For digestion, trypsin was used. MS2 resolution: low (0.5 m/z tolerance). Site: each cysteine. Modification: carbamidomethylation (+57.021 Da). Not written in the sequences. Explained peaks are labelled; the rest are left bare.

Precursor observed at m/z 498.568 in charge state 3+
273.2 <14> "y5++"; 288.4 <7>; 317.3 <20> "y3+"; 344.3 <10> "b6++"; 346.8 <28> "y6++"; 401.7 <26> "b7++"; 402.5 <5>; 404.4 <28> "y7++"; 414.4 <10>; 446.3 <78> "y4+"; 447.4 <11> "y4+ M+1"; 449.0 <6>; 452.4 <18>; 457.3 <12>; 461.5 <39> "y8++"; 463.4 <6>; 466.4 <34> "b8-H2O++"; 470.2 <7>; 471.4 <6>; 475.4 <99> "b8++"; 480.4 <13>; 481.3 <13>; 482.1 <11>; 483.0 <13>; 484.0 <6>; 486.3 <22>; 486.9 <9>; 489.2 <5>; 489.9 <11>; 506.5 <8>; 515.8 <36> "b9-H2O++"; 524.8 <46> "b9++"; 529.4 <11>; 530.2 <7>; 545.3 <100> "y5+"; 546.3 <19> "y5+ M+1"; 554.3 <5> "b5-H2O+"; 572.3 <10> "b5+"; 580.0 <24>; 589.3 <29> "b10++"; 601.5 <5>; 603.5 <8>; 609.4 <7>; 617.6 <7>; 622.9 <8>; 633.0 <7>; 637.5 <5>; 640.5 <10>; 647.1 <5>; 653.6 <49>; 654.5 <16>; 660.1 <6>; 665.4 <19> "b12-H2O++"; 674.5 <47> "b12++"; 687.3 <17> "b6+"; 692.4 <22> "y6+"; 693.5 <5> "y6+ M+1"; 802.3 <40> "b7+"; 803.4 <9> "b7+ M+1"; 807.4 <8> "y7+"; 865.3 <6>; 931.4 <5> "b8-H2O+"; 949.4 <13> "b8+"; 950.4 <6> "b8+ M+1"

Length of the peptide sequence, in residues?
13 residues.

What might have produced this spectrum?
DHATFDDFVEGLK - 99%